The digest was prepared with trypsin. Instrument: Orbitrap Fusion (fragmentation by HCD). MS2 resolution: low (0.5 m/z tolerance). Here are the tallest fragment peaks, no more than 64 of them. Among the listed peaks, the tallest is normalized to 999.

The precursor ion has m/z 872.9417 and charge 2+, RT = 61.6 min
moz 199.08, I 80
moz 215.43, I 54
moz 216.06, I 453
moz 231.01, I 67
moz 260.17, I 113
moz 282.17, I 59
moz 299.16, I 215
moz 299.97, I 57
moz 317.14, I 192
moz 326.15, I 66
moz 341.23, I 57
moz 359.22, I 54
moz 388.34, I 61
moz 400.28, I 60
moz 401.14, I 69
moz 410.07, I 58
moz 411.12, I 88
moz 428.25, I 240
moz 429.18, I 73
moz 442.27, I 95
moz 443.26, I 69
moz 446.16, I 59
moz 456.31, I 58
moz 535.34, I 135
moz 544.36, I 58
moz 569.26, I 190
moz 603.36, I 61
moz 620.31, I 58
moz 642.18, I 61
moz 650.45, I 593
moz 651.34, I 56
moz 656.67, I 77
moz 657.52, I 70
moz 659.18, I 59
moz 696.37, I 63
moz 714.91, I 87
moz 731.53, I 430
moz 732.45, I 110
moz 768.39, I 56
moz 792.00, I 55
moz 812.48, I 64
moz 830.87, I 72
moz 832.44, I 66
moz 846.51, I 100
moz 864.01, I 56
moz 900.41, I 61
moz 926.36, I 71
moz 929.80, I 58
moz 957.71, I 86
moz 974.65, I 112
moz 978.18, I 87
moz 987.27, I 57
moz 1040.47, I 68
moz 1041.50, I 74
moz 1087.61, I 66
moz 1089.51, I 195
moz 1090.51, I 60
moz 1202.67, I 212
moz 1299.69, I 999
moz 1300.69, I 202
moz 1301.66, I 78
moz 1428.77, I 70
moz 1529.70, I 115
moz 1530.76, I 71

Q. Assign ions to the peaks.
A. 1299.69 -> y11; 650.45 -> y11^2+; 216.06 -> b2; 731.53 -> y6; 428.25 -> b4-18; 299.16 -> b3-18; 1202.67 -> y10; 1300.69 -> y11 13C; 1089.51 -> y9; 317.14 -> b3; 535.34 -> y4; 1529.70 -> y13; 260.17 -> y2; 974.65 -> y8; 732.45 -> y6 13C; 846.51 -> y7; 714.91 -> y12^2+; 199.08 -> b2-17; 1530.76 -> y13 13C; 1428.77 -> y12; 388.34 -> y3; 1090.51 -> y9 13C; 446.16 -> b4; 864.01 -> prec-18^2+

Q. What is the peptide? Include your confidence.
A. SQTEPLDQDPVFQLK
Chance of being right: 0.99

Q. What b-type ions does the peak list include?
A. b2, b3 and b4.

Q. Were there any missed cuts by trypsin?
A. Zero.